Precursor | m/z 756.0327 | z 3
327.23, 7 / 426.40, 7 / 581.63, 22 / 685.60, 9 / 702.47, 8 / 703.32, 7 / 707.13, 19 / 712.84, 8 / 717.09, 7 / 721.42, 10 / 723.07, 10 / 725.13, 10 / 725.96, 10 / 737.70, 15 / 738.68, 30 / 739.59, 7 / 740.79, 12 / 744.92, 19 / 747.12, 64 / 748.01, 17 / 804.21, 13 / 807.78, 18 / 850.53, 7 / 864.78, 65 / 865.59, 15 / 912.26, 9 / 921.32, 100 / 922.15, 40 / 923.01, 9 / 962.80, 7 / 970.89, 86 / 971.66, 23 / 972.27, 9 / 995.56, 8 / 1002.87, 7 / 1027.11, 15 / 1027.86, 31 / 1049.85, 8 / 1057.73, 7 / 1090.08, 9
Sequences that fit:
#1 VNIVINYDM[Oxidation]PESADTYLHR (90%)
Mods: oxidation on M9
Cleavages seen: 6 of 18
Measured neutral mass: 2265.076 Da
Order not fixed by the main ion series: V1-N2, Y7-A13, D14-R19
Matched peaks:
327.23, 7 <b3> / 426.40, 7 <b4> / 581.63, 22 <?> / 685.60, 9 <?> / 702.47, 8 <?> / 703.32, 7 <?> / 707.13, 19 <?> / 712.84, 8 <?> / 717.09, 7 <?> / 721.42, 10 <?> / 723.07, 10 <b13-H2O²⁺ or y18³⁺> / 725.13, 10 <?> / 725.96, 10 <?> / 737.70, 15 <?> / 738.68, 30 <?> / 739.59, 7 <?> / 740.79, 12 <?> / 744.92, 19 <?> / 747.12, 64 <?> / 748.01, 17 <?> / 804.21, 13 <y6> / 807.78, 18 <y13²⁺> / 850.53, 7 <?> / 864.78, 65 <y14²⁺> / 865.59, 15 <?> / 912.26, 9 <?> / 921.32, 100 <b16²⁺ or y15²⁺> / 922.15, 40 <?> / 923.01, 9 <?> / 962.80, 7 <?> / 970.89, 86 <y16²⁺> / 971.66, 23 <?> / 972.27, 9 <?> / 995.56, 8 <?> / 1002.87, 7 <?> / 1027.11, 15 <y17²⁺> / 1027.86, 31 <?> / 1049.85, 8 <?> / 1057.73, 7 <?> / 1090.08, 9 <?>

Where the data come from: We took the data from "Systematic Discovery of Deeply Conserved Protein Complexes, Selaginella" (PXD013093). organism=Selaginella moellendorffii. Conditions of this sample: run type: fraction series; material: green tissue; extract: native protein extract, size exclusion chromatography; fraction: SEC fraction 12. Enzyme: trypsin. MS instrument: Orbitrap Fusion Lumos. The fragment scans are low resolution (about ±0.5 m/z).